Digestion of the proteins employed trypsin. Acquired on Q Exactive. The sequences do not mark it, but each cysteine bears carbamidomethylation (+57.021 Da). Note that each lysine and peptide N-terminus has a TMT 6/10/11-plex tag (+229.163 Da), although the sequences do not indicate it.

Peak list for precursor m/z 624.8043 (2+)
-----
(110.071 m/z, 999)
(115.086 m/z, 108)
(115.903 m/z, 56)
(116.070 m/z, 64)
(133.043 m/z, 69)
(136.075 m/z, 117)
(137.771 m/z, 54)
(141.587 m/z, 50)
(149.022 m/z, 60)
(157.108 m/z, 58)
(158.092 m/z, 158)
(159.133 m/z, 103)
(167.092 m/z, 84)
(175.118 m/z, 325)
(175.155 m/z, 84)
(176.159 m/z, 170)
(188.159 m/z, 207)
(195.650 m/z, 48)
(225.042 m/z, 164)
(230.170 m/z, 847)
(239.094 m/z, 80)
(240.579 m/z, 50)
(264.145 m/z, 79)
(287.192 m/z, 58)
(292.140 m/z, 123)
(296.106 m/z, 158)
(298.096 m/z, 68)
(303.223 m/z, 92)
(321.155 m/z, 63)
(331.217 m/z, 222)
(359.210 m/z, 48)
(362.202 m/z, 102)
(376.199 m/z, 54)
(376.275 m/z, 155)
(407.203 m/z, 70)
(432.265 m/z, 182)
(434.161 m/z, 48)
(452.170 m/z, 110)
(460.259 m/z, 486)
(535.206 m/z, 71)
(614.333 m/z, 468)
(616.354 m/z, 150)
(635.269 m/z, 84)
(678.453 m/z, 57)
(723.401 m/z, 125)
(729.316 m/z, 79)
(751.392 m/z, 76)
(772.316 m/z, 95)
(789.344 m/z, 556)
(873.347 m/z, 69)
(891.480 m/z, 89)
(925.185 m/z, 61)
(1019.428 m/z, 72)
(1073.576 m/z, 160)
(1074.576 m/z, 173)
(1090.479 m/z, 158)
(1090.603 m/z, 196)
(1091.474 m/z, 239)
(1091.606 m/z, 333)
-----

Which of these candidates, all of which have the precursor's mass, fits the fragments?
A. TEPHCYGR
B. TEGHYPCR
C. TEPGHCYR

Candidate C. Matching the b and y ions to the spectrum gives 4 for A, 4 for B and 8 for C.

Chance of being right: 95%
Marked peaks: {"175.118": "y(1)", "635.269": "y(4)", "789.344": "y(6)", "331.217": "b(1)", "460.259": "b(2)", "614.333": "b(4)", "751.392": "b(5)", "376.199": "b(5)++", "157.108": "y(1)-H2O", "158.092": "y(1)-NH3", "321.155": "y(2)-NH3", "772.316": "y(6)-NH3", "303.223": "a(1)", "432.265": "a(2)", "723.401": "a(5)", "292.140": "int PGH", "298.096": "int HC", "452.170": "int PGHC", "110.071": "H immonium", "133.043": "C(cam) immonium", "136.075": "Y immonium", "230.170": "cleaved tag"}